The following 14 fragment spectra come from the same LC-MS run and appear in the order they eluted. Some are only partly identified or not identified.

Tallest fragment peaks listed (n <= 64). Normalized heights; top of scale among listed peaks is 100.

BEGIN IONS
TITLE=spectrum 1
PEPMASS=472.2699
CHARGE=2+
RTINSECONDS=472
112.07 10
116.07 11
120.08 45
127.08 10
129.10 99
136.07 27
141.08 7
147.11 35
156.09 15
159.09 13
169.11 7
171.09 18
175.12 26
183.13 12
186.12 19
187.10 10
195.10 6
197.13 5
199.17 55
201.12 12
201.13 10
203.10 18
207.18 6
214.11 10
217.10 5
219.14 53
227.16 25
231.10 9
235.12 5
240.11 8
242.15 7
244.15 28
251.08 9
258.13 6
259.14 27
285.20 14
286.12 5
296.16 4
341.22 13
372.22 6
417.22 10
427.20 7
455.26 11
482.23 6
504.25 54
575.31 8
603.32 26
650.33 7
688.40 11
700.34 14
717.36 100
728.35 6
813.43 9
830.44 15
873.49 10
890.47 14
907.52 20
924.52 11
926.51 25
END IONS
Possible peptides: {"LLNVSGNAR": 0.98}
Peak labels: 175.12: y1, 417.22: y4, 504.25: y5, 603.32: y6, 717.36: y7, 830.44: y8, 341.22: b3, 700.34: y7-NH3, 813.43: y8-NH3

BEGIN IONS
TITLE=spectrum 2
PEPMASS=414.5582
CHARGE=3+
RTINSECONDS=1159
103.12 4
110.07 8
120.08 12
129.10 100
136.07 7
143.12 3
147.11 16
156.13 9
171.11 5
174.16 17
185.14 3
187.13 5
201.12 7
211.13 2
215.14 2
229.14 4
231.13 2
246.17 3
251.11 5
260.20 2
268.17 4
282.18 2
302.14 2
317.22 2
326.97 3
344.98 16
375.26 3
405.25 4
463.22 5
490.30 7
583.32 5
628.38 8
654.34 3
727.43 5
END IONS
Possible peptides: no confident match

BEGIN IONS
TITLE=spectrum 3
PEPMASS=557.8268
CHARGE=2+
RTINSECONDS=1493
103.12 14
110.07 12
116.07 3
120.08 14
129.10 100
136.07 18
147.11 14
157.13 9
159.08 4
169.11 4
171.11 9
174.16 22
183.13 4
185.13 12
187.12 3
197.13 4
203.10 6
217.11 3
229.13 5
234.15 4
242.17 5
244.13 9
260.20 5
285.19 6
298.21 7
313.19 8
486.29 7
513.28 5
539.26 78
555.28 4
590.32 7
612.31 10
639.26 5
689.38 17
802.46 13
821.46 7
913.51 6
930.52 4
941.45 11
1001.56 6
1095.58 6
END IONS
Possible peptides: {"IAQIVQDISK": 0.98}
Peak labels: 234.15: y2, 590.32: y5, 689.38: y6, 802.46: y7, 930.52: y8, 1001.56: y9, 185.13: b2, 313.19: b3, 129.10: y1-H2O, 913.51: y8-NH3, 157.13: a2, 285.19: a3

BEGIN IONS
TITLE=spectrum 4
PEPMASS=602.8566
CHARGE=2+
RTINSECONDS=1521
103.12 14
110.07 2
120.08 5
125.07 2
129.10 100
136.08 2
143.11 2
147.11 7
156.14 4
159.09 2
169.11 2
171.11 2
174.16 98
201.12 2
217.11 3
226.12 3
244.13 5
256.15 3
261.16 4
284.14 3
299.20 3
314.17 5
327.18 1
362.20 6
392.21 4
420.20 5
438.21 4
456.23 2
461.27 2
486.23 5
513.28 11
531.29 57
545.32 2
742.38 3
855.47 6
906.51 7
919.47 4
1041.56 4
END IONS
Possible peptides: {"KGIAINFVTNK": 0.90}
Peak labels: 261.16: y2, 362.20: y3, 461.27: y4, 906.51: y8, 129.10: y1-H2O, 244.13: y2-NH3, 1041.56: b10-NH3, 120.08: immonium F

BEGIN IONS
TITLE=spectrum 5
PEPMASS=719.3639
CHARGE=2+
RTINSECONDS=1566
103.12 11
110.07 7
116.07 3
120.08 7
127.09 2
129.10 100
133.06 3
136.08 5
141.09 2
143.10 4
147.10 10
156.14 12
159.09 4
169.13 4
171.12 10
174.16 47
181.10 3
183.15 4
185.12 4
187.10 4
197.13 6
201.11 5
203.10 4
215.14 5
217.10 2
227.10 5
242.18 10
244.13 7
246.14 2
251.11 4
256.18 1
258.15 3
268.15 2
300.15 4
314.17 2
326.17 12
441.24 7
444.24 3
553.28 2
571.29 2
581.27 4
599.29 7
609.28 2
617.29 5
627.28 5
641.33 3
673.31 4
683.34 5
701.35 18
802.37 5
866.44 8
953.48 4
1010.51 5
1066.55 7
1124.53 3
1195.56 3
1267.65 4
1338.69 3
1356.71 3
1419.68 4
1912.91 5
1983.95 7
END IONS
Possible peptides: unidentified

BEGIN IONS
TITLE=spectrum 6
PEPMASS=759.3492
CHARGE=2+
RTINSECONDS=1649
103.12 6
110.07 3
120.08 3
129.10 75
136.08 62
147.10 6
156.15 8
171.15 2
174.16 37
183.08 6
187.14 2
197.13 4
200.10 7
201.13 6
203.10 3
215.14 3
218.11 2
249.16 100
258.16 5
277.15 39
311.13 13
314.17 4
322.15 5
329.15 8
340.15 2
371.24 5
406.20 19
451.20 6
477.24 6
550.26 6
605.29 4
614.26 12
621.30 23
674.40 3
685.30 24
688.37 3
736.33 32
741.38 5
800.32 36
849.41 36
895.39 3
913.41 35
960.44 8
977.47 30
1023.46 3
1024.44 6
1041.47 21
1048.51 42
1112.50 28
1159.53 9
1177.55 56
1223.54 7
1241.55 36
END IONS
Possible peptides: {"YIEAQLDAYEM[Oxidation]R": 0.99}
Peak labels: 322.15: y2, 451.20: y3, 614.26: y4, 685.30: y5, 800.32: y6, 913.41: y7, 1041.47: y8, 1112.50: y9, 1241.55: y10, 277.15: b2, 406.20: b3, 477.24: b4, 605.29: b5, 258.16: y2-CH4SO, 550.26: y4-CH4SO, 621.30: y5-CH4SO, 736.33: y6-CH4SO, 849.41: y7-CH4SO, 977.47: y8-CH4SO, 1023.46: y8-H2O, 1024.44: y8-NH3, 1048.51: y9-CH4SO, 1177.55: y10-CH4SO, 1223.54: y10-H2O, 249.16: a2, 200.10: int. AQ, 311.13: int. EAQ-H2O, 314.17: int. IEA, 329.15: int. EAQ, 136.08: immonium Y

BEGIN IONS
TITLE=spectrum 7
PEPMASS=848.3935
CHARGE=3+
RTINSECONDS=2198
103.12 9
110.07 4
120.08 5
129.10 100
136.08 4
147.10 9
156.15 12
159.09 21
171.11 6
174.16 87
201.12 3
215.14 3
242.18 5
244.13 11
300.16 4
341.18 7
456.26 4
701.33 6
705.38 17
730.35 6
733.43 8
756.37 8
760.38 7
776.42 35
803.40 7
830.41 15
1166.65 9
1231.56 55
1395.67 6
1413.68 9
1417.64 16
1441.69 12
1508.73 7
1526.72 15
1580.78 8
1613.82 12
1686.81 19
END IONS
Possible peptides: unknown

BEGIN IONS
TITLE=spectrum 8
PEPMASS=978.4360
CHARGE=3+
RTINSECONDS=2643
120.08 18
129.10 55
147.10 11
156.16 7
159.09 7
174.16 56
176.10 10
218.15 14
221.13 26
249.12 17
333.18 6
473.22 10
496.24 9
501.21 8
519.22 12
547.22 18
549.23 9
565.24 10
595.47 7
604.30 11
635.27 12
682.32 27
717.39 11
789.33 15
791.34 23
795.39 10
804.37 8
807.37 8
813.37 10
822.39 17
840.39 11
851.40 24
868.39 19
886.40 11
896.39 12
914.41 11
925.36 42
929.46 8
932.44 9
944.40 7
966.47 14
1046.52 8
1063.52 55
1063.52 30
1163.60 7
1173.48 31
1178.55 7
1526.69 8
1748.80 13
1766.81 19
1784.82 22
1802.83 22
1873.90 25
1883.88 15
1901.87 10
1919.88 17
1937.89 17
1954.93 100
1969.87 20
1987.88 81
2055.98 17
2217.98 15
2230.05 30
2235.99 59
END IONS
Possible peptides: none found

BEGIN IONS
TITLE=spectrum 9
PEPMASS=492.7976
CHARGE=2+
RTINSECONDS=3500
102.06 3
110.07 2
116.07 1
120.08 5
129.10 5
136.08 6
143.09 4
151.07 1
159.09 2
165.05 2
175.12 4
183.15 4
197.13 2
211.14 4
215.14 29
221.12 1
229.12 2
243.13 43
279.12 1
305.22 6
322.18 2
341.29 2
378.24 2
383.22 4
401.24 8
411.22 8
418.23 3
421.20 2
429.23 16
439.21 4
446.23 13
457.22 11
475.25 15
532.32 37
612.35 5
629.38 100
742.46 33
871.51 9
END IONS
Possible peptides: {"LELPPIFR": 0.95}
Peak labels: 175.12: y1, 322.18: y2, 532.32: y4, 629.38: y5, 742.46: y6, 871.51: y7, 243.13: b2, 612.35: y5-NH3, 215.14: a2, 183.15: int. LP-CO, 211.14: int. LP, 102.06: immonium E, 120.08: immonium F

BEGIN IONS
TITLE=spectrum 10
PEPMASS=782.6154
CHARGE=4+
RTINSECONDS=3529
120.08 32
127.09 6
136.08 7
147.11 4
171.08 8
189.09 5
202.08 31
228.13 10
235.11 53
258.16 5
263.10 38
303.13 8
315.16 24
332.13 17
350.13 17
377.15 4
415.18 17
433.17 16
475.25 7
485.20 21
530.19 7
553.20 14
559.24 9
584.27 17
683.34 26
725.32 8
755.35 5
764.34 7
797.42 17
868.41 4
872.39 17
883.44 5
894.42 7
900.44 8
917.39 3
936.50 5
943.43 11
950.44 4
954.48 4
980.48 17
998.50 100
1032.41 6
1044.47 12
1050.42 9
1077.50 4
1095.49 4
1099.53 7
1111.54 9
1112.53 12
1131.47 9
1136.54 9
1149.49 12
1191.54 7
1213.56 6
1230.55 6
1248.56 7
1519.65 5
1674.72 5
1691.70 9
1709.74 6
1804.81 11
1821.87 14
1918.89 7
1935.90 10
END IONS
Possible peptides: unidentified

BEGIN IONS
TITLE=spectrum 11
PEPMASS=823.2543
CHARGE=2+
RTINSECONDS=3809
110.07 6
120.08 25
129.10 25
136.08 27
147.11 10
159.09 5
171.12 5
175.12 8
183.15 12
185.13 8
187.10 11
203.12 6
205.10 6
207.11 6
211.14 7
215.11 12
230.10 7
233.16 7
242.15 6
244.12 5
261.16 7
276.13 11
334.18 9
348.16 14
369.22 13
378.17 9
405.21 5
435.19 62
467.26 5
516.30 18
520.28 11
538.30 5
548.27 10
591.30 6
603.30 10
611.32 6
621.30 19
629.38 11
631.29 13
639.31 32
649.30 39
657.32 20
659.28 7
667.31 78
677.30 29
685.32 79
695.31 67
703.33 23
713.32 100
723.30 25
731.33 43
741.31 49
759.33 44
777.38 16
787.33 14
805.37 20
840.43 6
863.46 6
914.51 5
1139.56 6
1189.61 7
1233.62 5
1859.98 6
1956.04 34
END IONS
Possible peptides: none found

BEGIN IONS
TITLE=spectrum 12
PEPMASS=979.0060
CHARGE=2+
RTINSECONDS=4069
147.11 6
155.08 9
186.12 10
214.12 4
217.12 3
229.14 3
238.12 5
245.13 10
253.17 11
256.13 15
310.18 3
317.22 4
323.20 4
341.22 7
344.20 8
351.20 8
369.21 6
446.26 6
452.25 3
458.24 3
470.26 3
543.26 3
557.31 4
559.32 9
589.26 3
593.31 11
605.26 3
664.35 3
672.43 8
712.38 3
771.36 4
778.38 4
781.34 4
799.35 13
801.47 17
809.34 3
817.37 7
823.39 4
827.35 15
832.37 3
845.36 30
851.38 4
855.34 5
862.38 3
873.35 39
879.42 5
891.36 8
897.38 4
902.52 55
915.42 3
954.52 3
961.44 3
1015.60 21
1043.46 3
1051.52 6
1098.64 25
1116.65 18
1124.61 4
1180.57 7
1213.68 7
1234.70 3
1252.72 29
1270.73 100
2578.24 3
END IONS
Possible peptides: none found

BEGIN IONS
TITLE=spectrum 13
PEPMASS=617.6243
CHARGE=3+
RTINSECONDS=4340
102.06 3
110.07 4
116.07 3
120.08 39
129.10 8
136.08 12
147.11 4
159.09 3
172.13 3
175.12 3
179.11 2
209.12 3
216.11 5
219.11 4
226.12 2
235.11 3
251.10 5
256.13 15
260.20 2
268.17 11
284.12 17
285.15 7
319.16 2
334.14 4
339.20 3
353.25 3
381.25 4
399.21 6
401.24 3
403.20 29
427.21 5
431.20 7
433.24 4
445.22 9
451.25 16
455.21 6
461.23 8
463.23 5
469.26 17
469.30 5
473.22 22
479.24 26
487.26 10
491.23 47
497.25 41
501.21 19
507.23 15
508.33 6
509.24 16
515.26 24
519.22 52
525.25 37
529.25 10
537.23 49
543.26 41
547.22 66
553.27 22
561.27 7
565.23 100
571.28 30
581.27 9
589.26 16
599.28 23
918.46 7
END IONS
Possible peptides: unidentified

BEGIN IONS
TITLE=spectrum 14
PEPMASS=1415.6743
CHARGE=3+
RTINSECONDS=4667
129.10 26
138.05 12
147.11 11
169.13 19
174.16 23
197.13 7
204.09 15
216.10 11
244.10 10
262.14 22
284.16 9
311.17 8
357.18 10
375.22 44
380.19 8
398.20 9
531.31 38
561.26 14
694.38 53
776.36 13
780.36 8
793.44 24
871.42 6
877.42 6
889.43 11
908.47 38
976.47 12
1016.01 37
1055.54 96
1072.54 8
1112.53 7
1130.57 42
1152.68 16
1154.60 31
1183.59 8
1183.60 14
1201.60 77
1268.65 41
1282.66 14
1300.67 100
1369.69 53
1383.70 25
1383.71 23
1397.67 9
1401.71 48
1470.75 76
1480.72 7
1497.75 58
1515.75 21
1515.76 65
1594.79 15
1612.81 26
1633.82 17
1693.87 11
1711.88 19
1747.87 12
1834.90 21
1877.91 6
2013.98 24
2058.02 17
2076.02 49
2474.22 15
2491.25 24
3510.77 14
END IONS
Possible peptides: unidentified

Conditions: The enzyme used for digestion was trypsin.